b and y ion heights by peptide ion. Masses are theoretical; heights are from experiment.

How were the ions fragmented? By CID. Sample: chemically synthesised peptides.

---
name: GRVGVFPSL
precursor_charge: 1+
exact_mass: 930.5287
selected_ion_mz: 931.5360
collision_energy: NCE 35
ions:
  800.4413: 0.85  # b8
  718.4134: 0.15  # y7
  713.4093: 0.08  # b7
  616.3566: 1.00  # b6
  469.2881: 0.31  # b5
  463.2551: 0.85  # y4
  370.2197: 0.08  # b4
  316.1867: 0.46  # y3

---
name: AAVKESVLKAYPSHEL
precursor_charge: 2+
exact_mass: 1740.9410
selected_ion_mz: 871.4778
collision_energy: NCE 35
ions:
  1500.8057: 0.02  # y13
  1481.8110: 0.01  # b14
  1372.7107: 0.14  # y12
  1344.7522: 0.06  # b13
  1257.7201: 0.05  # b12
  1243.6681: 0.22  # y11
  1160.6674: 1.00  # b11
  1156.6361: 0.07  # y10
  1057.5676: 0.28  # y9
  997.6041: 0.26  # b10
  944.4836: 0.29  # y8
  926.5670: 0.22  # b9
  835.9592: 0.06  # y15++
  816.3887: 0.23  # y7
  805.9305: 0.83  # b15++
  800.4407: 0.10  # y14++
  798.4720: 0.20  # b8
  750.9065: 0.15  # y13++
  745.3515: 0.32  # y6
  741.4092: 0.49  # b14++
  686.8590: 0.06  # y12++
  685.3879: 0.23  # b7
  586.3195: 0.04  # b6
  582.2882: 0.66  # y5
  499.2875: 0.08  # b5
  485.2354: 0.04  # y4
  472.7455: 0.02  # y8++
  398.2034: 0.10  # y3
  370.2449: 0.03  # b4

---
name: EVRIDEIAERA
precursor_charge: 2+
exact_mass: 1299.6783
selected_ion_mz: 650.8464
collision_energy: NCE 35
ions:
  1072.5746: 0.02  # y9
  1055.5367: 0.11  # b9
  926.4942: 0.08  # b8
  916.4734: 0.08  # y8
  855.4570: 0.06  # b7
  803.3893: 0.08  # y7
  742.3730: 0.08  # b6
  688.3624: 0.25  # y6
  613.3304: 0.38  # b5
  606.3226: 0.17  # b10++
  586.3251: 1.00  # y10++
  559.3198: 0.13  # y5
  536.7909: 0.05  # y9++
  528.2720: 0.05  # b9++
  498.3035: 0.02  # b4
  463.7507: 0.01  # b8++
  446.2358: 0.07  # y4
  385.2194: 0.04  # b3
  375.1987: 0.01  # y3
  246.1561: 0.04  # y2
  229.1183: 0.02  # b2

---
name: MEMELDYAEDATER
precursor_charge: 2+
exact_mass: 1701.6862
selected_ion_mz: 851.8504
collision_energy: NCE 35
ions:
  1528.5818: 0.03  # b13
  1442.6104: 0.16  # y12
  1399.5392: 0.05  # b12
  1311.5699: 0.24  # y11
  1298.4916: 0.12  # b11
  1227.4545: 0.11  # b10
  1182.5273: 0.50  # y10
  1112.4275: 0.18  # b9
  1069.4432: 1.00  # y9
  983.3849: 0.30  # b8
  954.4163: 0.62  # y8
  912.3478: 0.32  # b7
  791.3530: 0.83  # y7
  786.3301: 0.03  # y13++
  749.2844: 0.29  # b6
  721.8088: 0.34  # y12++
  720.3159: 0.56  # y6
  656.2886: 0.02  # y11++
  634.2575: 0.20  # b5
  591.2733: 0.37  # y5
  521.1735: 0.16  # b4
  476.2463: 0.19  # y4
  405.2092: 0.14  # y3
  392.1308: 0.08  # b3
  304.1616: 0.05  # y2
  261.0904: 0.10  # b2

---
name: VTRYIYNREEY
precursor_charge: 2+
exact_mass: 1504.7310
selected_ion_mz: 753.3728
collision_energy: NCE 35
ions:
  1149.5211: 0.29  # y8
  986.4578: 0.22  # y7
  910.4781: 0.12  # b7
  873.3737: 0.23  # y6
  796.4352: 0.12  # b6
  710.3104: 0.14  # y5
  703.8386: 0.06  # y10++
  662.8359: 1.00  # b10++
  653.3148: 0.08  # y9++
  633.3719: 0.27  # b5
  598.3146: 0.38  # b9++
  596.2675: 0.08  # y4
  533.7933: 0.27  # b8++
  520.2878: 0.13  # b4
  493.7325: 0.03  # y7++
  440.1664: 0.03  # y3
  357.2245: 0.17  # b3